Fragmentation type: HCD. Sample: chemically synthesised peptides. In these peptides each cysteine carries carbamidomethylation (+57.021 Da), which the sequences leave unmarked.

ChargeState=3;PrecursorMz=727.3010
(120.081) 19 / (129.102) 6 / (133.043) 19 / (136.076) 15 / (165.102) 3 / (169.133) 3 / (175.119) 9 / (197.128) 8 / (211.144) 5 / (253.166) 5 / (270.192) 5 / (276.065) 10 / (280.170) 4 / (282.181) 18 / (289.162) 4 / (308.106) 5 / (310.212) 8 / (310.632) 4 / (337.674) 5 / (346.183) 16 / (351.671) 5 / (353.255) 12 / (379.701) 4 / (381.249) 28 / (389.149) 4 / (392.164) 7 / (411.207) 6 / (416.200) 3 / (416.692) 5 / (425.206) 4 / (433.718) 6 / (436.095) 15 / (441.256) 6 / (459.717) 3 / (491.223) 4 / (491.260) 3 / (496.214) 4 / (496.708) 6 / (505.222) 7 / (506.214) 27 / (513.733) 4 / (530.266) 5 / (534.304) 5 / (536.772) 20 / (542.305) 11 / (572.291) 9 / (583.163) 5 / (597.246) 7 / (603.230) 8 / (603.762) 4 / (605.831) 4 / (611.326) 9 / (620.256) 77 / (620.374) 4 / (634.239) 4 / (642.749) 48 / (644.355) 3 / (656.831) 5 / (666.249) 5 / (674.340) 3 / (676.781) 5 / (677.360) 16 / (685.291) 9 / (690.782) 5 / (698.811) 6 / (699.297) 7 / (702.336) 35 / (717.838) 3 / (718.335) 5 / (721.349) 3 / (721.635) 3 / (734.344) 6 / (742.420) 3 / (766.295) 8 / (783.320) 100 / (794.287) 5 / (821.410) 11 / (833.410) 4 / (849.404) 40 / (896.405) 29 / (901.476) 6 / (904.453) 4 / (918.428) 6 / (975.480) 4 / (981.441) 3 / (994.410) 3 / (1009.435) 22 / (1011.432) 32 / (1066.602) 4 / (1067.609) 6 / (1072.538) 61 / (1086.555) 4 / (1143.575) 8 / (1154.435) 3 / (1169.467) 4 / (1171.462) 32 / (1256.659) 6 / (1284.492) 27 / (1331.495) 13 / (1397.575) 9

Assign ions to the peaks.
175.12: y1+
289.16: y2+
346.18: y3+
506.21: y4+
620.26: y5+
310.63: y5++
783.32: y6+
392.16: y6++
896.41: y7+
1011.43: y8+
1171.46: y9+
1331.50: y10+
666.25: y10++
270.19: b2+
441.26: b4+
542.31: b5+
702.34: b6+
351.67: b6++
849.40: b7+
425.21: b7++
1009.44: b8+
505.22: b8++
1169.47: b9+
1284.49: b10+
642.75: b10++
1397.58: b11+
699.30: b11++
603.23: y5-NH3+
766.30: y6-NH3+
994.41: y8-NH3+
1154.44: y9-NH3+
253.17: b2-NH3+
416.20: b7-H2O++
416.69: b7-NH3++
496.21: b8-H2O++
496.71: b8-NH3++
634.24: b10-NH3++
690.78: b11-NH3++
674.34: a6+
821.41: a7+
981.44: a8+
276.07: internal-CD
308.11: internal-CF
389.15: internal-CDL
436.10: internal-CCD
583.16: internal-FCCD
120.08: imm. F
133.04: imm. C(cam)
136.08: imm. Y

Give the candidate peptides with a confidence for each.
IRGNTCFCCDLYNCGNR
Reliability: 99%

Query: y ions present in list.
y1, y2, y3, y4, y5, y6, y7, y8, y9 and y10.

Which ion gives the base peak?
The signal at m/z 783.320 is annotated y6+: the last 6 residues (YNCGNR), charge 1+.

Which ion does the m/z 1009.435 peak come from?
mz=1009.435; ion=b8+; description=the first 8 residues (IRGNTCFC), charge 1+

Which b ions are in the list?
b2, b4, b5, b6, b7, b8, b9, b10 and b11.